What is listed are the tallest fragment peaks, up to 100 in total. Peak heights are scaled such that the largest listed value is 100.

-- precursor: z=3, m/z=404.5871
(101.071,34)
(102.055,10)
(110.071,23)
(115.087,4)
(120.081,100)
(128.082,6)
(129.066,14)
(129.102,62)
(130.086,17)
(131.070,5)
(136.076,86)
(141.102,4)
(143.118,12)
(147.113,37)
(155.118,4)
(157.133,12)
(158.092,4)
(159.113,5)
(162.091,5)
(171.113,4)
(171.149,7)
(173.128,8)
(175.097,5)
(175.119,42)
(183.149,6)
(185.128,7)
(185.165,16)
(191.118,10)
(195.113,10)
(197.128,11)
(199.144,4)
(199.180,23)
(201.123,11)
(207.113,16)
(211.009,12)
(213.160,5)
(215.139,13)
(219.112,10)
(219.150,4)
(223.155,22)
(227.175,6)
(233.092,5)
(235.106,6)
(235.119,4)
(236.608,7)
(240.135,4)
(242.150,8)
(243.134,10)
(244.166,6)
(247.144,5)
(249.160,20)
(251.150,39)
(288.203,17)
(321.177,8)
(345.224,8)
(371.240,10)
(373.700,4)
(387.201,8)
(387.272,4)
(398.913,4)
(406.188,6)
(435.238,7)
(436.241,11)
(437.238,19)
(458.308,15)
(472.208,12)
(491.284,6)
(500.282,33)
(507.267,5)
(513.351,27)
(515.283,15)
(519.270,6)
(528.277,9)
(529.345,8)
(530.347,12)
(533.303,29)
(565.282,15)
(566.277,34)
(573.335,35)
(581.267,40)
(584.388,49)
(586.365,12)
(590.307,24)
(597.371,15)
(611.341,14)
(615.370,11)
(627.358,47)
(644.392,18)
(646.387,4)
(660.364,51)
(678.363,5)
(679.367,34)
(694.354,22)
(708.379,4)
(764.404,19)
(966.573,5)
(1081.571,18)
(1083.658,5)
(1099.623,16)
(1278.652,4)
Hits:
* KVETGLALRPK | fairly high
Mods: none; Molecular formula: C54H98N16O15; Precursor mass error: -0.2 ppm; Matched intensity: 16%; Measured neutral mass: 1210.739 Da; Stretches of unproven order: V2-G5, L8-R9
Matched peaks: 102.055: imm E, 129.102: y1-H2O, 130.086: y1-NH3, 147.113: y1, 244.166: y2, 398.913: prec-NH3 3+, 513.351: y4, 515.283: b5, 584.388: y5, 611.341: b6-NH3, 966.573: y9-H2O, 1083.658: y10

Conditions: Taxonomy: Nicotiana benthamiana. Experimental condition: material: leaf nuclear fractions and isolated Cajal bodies; extract: fluorescence-activated sorted nuclei and particles, crosslink reversed; method: label-free, Orbitrap Exploris 480, top20 HCD; pooled peak list. The proteins were cleaved with trypsin. Fragment peaks have been charge-reduced to 1+ wherever their charge could be determined.